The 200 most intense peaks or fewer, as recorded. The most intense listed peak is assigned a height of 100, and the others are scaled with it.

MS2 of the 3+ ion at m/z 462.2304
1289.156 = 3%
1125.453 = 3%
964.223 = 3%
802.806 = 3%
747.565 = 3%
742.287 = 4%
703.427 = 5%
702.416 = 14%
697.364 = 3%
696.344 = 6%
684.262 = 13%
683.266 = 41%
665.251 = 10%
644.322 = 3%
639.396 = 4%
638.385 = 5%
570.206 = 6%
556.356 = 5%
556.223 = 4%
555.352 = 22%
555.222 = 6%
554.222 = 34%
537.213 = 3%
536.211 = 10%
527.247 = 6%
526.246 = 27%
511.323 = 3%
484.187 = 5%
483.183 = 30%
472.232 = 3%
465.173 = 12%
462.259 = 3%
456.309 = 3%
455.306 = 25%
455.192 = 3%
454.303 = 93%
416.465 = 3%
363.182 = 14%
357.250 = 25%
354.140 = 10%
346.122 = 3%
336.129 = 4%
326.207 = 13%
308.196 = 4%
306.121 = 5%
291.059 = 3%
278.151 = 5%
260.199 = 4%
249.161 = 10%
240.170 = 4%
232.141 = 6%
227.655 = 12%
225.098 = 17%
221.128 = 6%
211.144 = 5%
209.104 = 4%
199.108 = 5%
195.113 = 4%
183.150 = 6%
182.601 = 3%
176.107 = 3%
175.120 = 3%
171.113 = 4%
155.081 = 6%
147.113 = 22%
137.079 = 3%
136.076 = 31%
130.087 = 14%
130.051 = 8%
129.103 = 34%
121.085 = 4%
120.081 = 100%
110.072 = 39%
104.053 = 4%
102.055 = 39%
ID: HSEEAEFTPPLK
Reliability: 99%
Modifications: none; Molecular formula: C62H93N15O21; Calculated monoisotopic mass: 1383.6670 Da; Mass error: +1.7 ppm; Bonds covered: 10 of 11; Source protein: DNA-directed RNA polymerase I subunit RPA43 (POLR1F, Q3B726); Residues: 315-326; Protein's organism: Homo sapiens; Measured neutral mass: 1383.669 Da; Residues whose order the peaks leave open: H1-S2
Marked peaks:
y1 +K	147.113
y2 +L	260.199
y3 +P	357.250
y4 +P	454.303
y4(2+)	227.655
y5 +T	555.352
y6 +F	702.416
b2 +HS	225.098
b3 +E	354.140
b4 +E	483.183
b5 +A	554.222
b6 +E	683.266
y1-18	129.103
y1-17	130.087
b3-18	336.129
b4-18	465.173
b5-18	536.211
b6-18	665.251
a4	455.192
internal TP-28	171.113
internal PL-28	183.150
internal PP	195.113
internal TP	199.108
internal PL	211.144
internal PPL	308.196
imm E	102.055
imm H	110.072
imm F	120.081
imm F M+1	121.085
y4 M+1	455.306
y4 M+2	456.309
b4 M+1	484.187
b5-18 M+1	537.213
b5 M+1	555.222
b5 M+2	556.223
y5 M+1	556.356

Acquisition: organism=Homo sapiens. Recorded for this sample: treatment: SP1 motif DNA; method: label-free; digestion: trypsin and LysC. Digestion enzyme: trypsin. Fragmented using HCD.